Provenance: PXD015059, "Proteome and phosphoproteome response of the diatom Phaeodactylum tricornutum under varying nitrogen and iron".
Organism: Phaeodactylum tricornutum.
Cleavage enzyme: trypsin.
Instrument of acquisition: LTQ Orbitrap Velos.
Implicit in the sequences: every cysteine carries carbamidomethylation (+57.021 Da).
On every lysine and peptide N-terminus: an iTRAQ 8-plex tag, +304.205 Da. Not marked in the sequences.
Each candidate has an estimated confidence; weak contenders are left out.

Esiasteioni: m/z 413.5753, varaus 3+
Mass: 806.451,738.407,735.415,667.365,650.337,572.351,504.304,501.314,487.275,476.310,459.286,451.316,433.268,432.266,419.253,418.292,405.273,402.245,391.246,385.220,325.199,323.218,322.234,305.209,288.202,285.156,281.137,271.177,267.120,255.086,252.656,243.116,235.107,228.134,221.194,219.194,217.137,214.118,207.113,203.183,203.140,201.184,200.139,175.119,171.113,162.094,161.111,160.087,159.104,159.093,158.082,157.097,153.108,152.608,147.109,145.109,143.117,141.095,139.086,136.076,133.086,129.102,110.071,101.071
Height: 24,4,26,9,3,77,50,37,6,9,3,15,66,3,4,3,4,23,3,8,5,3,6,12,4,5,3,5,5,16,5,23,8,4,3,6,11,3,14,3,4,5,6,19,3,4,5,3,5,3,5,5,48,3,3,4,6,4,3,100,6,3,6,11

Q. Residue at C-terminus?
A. R = arginine.

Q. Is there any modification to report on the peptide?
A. No.

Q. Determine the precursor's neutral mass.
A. M = (m/z − 1.00728) × 3 = 1237.704 Da.

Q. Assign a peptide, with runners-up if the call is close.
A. QAYAVNIR
How sure: 0.99
Lower-ranked matches: none close

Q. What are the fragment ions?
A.
175.119  y1
288.202  y2
402.245  y3
501.314  y4
572.351  y5
735.415  y6
806.451  y7
433.268  b1
504.304  b2
667.365  b3
738.407  b4
271.177  y2-NH3
385.220  y3-NH3
487.275  b2-NH3
650.337  b3-NH3
405.273  a1
476.310  a2
143.117  internal-AV-CO
171.113  internal-AV
200.139  internal-NI-CO
207.113  internal-AY-CO
214.118  internal-VN
228.134  internal-NI
235.107  internal-AY
285.156  internal-AVN
101.071  Q immonium
136.076  Y immonium

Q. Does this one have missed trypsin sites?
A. No site was missed.

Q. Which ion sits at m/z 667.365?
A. m/z 667.365 is labelled b3, which refers to the first 3 residues (QAY), charge 1+.

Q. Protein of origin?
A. Large ribosomal subunit protein uL4 C-terminal domain-containing protein (PHATRDRAFT_51018, B7G1Y6), residues 73 to 80 (not unique: other genes encoding it, 1).